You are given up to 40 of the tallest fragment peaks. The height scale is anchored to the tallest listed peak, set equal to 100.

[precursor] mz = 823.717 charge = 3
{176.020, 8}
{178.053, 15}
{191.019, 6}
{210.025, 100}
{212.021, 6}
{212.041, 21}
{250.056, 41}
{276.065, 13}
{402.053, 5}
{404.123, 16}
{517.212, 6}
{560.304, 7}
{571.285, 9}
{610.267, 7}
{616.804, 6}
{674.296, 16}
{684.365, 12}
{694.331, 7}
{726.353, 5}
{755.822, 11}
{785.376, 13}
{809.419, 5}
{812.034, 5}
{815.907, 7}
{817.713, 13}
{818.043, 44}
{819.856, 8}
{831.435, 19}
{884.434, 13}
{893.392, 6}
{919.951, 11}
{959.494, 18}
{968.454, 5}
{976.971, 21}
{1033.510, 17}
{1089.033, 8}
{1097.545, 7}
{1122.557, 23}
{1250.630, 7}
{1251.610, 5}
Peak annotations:
mz,ion
276.065,b2
404.123,b3
517.212,b4
571.285,y5
610.267,b10++
616.804,y10-H2O++
674.296,b11++
684.365,y6
755.822,b12++
785.376,y19+++
815.907,y13++
817.713,precursor-H2O+++
818.043,precursor-NH3+++
819.856,b13++
831.435,y7
884.434,y14++
893.392,b14++
919.951,y15++
959.494,y8
968.454,y16-NH3++
976.971,y16++
1033.510,y17++
1089.033,y18-NH3++
1097.545,y18++
1122.557,y9
Top candidate: DC(cam)QLNAHKDHQYQFLED(-h2o)AVR
ID confidence: possible
Not ruled out: DC(cam)QLNAHKDHQYQFLE(-h2o)DAVR - unlikely
Too few site-determining ions to place the modification firmly.
Protein: Transcription intermediary factor 1-beta (TRIM28, Q13263); Residues: 231-250; Protein's organism: Homo sapiens; Measured neutral mass: 2468.129 Da

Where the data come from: This one is from Homo sapiens. Recorded for this sample: strain: HEK293T; material: cells; genotype: FLAG-KAP1 overexpression. Digested with trypsin. Instrument: Q Exactive; fragmentation: HCD.